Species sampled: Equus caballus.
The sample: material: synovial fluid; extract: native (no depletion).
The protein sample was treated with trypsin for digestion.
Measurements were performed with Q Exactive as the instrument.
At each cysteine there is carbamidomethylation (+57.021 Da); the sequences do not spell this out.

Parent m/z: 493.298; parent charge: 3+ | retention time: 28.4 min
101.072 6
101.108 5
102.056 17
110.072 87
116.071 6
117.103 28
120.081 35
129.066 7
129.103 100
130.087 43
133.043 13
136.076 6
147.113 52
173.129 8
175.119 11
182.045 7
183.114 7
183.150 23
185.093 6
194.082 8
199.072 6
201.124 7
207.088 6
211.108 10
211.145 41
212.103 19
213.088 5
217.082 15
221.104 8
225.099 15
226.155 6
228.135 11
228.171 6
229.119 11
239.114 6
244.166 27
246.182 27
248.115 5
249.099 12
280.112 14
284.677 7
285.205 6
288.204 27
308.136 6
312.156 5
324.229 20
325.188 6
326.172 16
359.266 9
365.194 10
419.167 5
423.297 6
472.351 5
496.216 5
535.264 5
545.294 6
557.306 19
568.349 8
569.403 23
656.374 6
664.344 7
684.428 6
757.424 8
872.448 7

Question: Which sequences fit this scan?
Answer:
1. VQHSTLKDPLIVK - 99%

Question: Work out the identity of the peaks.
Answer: 101.072 is imm Q; 101.108 is imm K; 110.072 is imm H; 129.103 is y1-H2O; 130.087 is y1-NH3; 147.113 is y1; 211.108 is b2-NH3; 228.135 is b2; 228.171 is y2-H2O; 246.182 is y2; 285.205 is y5(2+); 324.229 is PLI internal; 326.172 is DPL internal; 359.266 is y3; 365.194 is b3; 423.297 is PLIV internal; 472.351 is y4; 535.264 is b5-H2O; 569.403 is y5; 684.428 is y6

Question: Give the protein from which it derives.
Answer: Beta-2-microglobulin (B2M, P30441), residues 101 to 113 (shared; other genes: 1).

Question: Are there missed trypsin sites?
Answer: 1; cleavage was missed after K7.

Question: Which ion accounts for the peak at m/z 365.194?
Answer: You are looking at b3 at m/z 365.194, which corresponds to the first 3 residues (VQH), charge 1+.

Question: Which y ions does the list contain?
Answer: y1, y2, y3, y4, y5 and y6.